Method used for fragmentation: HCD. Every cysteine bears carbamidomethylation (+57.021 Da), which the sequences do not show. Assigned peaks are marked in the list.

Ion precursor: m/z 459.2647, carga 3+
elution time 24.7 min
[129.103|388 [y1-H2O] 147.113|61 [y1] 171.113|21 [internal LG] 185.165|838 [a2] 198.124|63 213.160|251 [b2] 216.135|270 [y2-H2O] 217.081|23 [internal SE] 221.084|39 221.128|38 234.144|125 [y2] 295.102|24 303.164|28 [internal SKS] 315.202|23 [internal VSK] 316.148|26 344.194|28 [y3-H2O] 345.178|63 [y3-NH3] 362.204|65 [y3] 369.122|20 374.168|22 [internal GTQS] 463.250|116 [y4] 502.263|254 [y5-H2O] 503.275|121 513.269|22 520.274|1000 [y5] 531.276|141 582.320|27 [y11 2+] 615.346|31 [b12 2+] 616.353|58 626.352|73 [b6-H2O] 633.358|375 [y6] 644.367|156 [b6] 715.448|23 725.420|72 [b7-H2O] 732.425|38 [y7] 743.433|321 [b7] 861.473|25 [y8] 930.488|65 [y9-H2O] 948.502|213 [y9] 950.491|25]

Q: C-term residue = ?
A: Lysine [K].

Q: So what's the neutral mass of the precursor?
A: 1374.772 Da [(m/z − 1.00728) × 3].

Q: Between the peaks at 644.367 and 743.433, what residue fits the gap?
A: A difference of 99.066 is observed; it matches valine (V), residue mass 99.068.

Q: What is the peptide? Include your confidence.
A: {"LVSKSEVLGTQSK": 0.99}

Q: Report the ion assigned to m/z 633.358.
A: m/z 633.358 is assigned as y6, that is, the last 6 residues (LGTQSK), charge 1+.

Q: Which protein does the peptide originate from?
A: Synaptobrevin homolog YKT6 (YKT6, O15498), residues 170 to 182.

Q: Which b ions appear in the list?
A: b2, b6, b7 and b12.

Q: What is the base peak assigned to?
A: m/z 520.274: y5, the last 5 residues (GTQSK), charge 1+.